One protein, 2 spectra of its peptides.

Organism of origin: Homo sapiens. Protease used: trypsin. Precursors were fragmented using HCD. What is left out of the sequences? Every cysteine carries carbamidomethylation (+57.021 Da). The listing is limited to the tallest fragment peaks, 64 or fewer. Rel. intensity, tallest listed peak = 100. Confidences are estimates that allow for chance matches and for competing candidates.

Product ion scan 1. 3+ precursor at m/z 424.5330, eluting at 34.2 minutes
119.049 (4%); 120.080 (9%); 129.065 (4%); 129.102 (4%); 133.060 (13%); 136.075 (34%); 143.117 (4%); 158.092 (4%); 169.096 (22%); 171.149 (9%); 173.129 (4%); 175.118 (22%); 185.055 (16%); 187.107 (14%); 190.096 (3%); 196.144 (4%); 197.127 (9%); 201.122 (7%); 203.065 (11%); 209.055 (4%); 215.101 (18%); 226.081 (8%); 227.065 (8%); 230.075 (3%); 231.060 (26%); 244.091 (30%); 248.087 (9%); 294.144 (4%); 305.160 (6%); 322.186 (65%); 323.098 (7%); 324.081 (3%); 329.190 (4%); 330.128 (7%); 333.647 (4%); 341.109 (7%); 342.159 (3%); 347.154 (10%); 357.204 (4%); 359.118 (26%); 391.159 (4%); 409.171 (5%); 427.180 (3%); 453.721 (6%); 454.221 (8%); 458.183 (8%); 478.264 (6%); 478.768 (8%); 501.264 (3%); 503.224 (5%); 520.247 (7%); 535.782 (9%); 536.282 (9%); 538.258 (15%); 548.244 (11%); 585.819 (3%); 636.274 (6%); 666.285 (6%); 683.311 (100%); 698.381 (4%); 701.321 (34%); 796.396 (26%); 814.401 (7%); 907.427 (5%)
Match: VDDQIYSEFR
Probability: 0.99
Annotated peaks: y1 = 175.118 | y2 = 322.186 | y4 = 538.258 | y5 = 701.321 | y6 = 814.401 | b2 = 215.101 | b3 = 330.128 | b4 = 458.183 | y1-17 = 158.092 | y2-17 = 305.160 | y4-18 = 520.247 | y5-18 = 683.311 | y5-18^2 = 342.159 | y6-18 = 796.396 | a2 = 187.107 | internal-DD-28 = 203.065 | internal-DD = 231.060 | internal-DQ = 244.091 | internal-DDQ = 359.118 | Imm-F = 120.080 | Imm-Y = 136.075

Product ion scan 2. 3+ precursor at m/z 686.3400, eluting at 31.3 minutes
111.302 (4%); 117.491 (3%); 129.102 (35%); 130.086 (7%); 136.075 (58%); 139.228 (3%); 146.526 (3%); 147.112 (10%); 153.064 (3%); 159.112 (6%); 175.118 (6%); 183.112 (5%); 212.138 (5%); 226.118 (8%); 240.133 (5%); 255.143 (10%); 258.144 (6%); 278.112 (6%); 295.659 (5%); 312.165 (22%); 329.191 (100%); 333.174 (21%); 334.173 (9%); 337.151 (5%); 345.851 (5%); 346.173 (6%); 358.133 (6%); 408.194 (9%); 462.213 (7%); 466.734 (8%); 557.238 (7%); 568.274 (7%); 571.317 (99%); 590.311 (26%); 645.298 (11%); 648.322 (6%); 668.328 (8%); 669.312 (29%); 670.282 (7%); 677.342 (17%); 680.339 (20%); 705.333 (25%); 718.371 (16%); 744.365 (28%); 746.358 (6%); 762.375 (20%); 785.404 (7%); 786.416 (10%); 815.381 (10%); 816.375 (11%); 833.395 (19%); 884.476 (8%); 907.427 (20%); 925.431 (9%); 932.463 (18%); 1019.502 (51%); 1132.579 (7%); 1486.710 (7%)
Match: EGYNKAVYISVQDKEGEK
Probability: 0.99
Annotated peaks: y1 = 147.112 | y3 = 333.174 | y4 = 462.213 | y5 = 590.311 | y5^2 = 295.659 | y6 = 705.333 | y7 = 833.395 | y8 = 932.463 | y8^2 = 466.734 | y9 = 1019.502 | y10 = 1132.579 | y11^2 = 648.322 | b7 = 762.375 | b8 = 925.431 | y1-18 = 129.102 | y1-17 = 130.086 | y2-18 = 258.144 | y7-18 = 815.381 | y7-17 = 816.375 | y7-18^2 = 408.194 | b6-18 = 645.298 | b7-18 = 744.365 | b8-18 = 907.427 | b12-17^2 = 668.328 | p-18^3 = 680.339 | internal-YN = 278.112 | internal-AVY = 334.173 | Imm-Y = 136.075

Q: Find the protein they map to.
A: Protein PBDC1 (PBDC1, Q9BVG4).

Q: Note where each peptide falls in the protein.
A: VDDQIYSEFR (67-76), EGYNKAVYISVQDKEGEK (152-169).

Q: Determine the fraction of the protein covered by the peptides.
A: Coverage 12% (28/233 residues).